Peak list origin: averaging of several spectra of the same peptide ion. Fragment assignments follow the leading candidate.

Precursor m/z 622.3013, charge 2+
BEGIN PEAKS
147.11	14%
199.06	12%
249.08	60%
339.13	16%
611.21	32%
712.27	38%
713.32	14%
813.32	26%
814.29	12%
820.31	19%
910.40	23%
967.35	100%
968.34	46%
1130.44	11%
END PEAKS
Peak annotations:
a2 249.08
y5 611.21
y6 712.27
y6 iso1 713.32
y7 813.32
y7 iso1 814.29
y8 910.40
y9 967.35
y9 iso1 968.34
y10 1130.44
Best candidate: LYGPTTGTDYR (prob. 0.99)
PTMs: none
Monoisotopic mass: 1242.5881 Da
Share of listed intensity explained: 86%
Residues the ladder does not order: G7-R11

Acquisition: Sample from Zea mays. Fragmentation = HCD. The fragment scans are low resolution (about ±0.5 m/z).